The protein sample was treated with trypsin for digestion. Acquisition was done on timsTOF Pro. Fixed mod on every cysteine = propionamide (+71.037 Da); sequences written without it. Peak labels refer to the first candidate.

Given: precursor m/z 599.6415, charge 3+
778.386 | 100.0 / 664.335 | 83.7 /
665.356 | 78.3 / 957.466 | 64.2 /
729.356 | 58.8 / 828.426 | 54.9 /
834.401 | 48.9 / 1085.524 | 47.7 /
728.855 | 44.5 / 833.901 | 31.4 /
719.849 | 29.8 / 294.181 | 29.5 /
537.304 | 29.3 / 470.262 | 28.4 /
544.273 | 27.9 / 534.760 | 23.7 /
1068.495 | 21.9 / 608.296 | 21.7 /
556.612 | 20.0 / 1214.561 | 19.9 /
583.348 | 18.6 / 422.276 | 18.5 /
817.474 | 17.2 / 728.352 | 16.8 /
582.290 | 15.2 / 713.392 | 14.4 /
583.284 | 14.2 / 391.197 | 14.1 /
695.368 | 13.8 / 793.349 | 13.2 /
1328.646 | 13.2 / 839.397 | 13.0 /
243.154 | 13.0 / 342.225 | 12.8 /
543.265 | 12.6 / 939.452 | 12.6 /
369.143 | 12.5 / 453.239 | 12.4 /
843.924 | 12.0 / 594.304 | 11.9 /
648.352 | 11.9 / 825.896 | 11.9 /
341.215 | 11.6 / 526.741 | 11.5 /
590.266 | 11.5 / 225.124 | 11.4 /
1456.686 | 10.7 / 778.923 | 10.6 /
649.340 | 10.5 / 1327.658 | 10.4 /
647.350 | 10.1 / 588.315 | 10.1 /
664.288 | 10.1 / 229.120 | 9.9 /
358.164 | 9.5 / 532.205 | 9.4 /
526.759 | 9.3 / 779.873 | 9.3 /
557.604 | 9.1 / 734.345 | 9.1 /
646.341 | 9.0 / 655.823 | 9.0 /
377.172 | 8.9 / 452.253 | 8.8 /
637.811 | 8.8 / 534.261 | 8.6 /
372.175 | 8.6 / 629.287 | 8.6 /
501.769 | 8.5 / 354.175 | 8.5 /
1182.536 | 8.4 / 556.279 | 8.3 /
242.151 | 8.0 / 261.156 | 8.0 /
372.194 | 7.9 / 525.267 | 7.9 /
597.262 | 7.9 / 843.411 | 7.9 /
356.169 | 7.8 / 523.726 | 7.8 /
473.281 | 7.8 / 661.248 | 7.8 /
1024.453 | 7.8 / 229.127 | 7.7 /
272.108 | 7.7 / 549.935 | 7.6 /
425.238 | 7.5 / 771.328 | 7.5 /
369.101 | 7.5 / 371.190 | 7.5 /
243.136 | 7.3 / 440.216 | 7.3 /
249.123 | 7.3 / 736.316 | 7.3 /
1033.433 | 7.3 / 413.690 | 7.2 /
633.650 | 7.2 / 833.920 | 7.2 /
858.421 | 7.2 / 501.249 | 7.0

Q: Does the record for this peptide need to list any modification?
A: Nope.

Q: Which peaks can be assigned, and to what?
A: 294.181 is y_2, 422.276 is y_3, 537.304 is y_4, 665.356 is y_5, 828.426 is y_6, 957.466 is y_7, 1085.524 is y_8, 543.265 is y_8++, 1214.561 is y_9, 1327.658 is y_10, 664.335 is y_10++, 1456.686 is y_11, 728.855 is y_11++, 778.386 is y_12++, 242.151 is b_2, 341.215 is b_3, 470.262 is b_4, 583.348 is b_5, 825.896 is b_13++, 647.350 is y_5-H2O, 939.452 is y_7-H2O, 1068.495 is y_8-NH3, 534.261 is y_8-H2O++, 534.760 is y_8-NH3++, 655.823 is y_10-NH3++, 719.849 is y_11-H2O++, 833.901 is y_13-NH3++, 225.124 is b_2-NH3, 452.253 is b_4-H2O, 453.239 is b_4-NH3, 695.368 is b_6-NH3, 229.120 is internal VE, 243.136 is internal EL, 371.190 is internal LEQ, 372.175 is internal ELE, 391.197 is internal DKF, 729.356 is y_11++ M+1, 834.401 is y_13-NH3++ M+1

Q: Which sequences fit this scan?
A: LQVELEQEYQDKFK - high, 99%

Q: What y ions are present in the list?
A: y2, y3, y4, y5, y6, y7, y8, y9, y10, y11 and y12.